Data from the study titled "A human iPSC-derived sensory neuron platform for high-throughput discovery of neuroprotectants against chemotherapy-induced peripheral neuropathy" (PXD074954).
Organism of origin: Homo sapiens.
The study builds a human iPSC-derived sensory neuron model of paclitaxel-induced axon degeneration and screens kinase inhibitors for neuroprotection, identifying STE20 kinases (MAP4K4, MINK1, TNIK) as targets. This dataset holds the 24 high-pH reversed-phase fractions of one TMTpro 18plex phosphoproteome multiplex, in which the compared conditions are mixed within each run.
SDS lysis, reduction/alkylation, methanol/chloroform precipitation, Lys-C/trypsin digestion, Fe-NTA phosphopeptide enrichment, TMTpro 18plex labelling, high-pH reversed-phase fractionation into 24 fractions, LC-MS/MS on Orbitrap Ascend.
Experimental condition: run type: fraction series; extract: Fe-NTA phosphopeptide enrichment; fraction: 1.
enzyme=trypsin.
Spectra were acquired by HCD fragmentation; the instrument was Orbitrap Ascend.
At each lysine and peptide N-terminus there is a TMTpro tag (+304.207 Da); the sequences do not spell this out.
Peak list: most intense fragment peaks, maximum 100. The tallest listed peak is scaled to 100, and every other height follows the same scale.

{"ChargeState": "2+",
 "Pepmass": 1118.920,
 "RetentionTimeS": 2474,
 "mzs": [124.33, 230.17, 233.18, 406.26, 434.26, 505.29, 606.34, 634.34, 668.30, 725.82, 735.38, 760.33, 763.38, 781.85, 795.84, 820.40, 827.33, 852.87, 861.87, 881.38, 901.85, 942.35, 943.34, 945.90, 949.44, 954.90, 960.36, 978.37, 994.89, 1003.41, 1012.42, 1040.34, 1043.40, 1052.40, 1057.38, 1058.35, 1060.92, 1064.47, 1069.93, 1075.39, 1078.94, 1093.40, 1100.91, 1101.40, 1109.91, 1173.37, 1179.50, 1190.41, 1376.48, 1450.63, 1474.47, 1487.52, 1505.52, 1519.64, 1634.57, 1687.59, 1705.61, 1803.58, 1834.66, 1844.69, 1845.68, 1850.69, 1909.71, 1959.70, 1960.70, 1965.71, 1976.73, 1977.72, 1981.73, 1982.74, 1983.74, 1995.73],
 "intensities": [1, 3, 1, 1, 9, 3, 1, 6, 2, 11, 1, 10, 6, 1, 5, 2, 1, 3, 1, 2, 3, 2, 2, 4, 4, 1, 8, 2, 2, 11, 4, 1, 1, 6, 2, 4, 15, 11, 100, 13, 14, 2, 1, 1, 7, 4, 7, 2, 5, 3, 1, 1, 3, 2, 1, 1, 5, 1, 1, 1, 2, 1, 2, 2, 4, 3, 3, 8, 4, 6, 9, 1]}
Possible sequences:
- EAEEGEDDRDS(+79.97)ANGEDD, very strong
Elemental formula: C76[13C]7H127N22[15N]2O46P
Theoretical neutral mass: 2235.8249 Da
Share of listed intensity explained: 72%
Bonds covered: 13 of 16
Source protein: Heterogeneous nuclear ribonucleoproteins C1/C2 (HNRNPC, P07910)
Matched peaks:
y9 1058.35
y10 1173.37
y13 1474.47
y16 1803.58
b1 434.26
b2 505.29
b3 634.34
b4 763.38
b5 820.40
b6 949.44
b7 1064.47
b8 1179.50
b9^2 668.30
b10 1450.63
b10^2 725.82
b13^2 901.85
b15^2 994.89
b16^2 1052.40
y9-98 960.36
y9-18 1040.34
y10-98 1075.39
y11-98 1190.41
y13-98 1376.48
y14-98 1505.52
y15-98 1634.57
y16-98 1705.61
b11-98 1519.64
b11-98^2 760.33
b12-98^2 795.84
b13-98^2 852.87
b14-98^2 881.38
b15-98^2 945.90
b16-98^2 1003.41
b16-18^2 1043.40
a1 406.26
a3 606.34
a4 735.38
precursor-98^2 1069.93
precursor-18^2 1109.91